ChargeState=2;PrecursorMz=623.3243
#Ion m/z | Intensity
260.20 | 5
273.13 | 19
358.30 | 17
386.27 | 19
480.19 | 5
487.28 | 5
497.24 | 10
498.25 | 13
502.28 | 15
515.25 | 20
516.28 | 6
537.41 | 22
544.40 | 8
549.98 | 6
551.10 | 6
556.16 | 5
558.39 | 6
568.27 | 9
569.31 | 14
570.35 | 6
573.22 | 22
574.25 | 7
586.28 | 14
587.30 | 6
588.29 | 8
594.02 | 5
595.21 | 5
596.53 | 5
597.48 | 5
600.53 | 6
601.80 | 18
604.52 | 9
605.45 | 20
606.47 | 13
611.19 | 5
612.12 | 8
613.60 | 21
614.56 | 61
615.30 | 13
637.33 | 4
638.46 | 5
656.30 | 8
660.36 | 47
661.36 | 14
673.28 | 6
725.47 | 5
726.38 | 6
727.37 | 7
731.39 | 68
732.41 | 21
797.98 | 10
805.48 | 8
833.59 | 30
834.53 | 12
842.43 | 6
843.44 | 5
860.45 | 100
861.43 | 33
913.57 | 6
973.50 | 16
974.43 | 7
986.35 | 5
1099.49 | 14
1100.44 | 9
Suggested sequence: TGNIEASANQIK (confidence 0.99)
Formula: C51H88N16O20
Calculated mass: 1244.6361 Da
Mass error: -1.6 ppm
Matched intensity: 68%
Cleavages seen: 9 of 11
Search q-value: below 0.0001
Precursor neutral mass: 1244.634 Da
Fragment annotation: 860.45 [y8], 731.39 [y7], 614.56 [precursor-H2O++], 660.36 [y6], 861.43 [y8 M+1], 573.22 [y5 or y11++], 732.41 [y7 M+1], 515.25 [b5], 386.27 [b4], 273.13 [b3], 973.50 [y9], 502.28 [y4], 586.28 [b6], 661.36 [y6 M+1], 569.31 [b6-NH3], 1099.49 [b11], 498.25 [b5-NH3], 615.30 [precursor-NH3++], 497.24 [b5-H2O], 568.27 [b6-H2O], 1100.44 [b11 M+1], 656.30 [b7-NH3], 544.40 [y10++], 974.43 [y9 M+1], 727.37 [b8-NH3], 516.28 [b5 M+1], 570.35 [b6-NH3 M+1], 726.38 [b8-H2O], 842.43 [y8-H2O], 587.30 [b6 M+1], 673.28 [b7], 986.35 [b10], 260.20 [y2]

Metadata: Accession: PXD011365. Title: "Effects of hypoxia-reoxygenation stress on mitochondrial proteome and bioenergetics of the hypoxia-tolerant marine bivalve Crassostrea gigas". The specimen is from Magallana gigas. Experimental condition: material: gill mitochondria; extract: phosphoprotein-enriched mitochondrial proteins. The proteins underwent trypsin digestion. Fragments were measured at unit resolution, so match them within 0.5 m/z.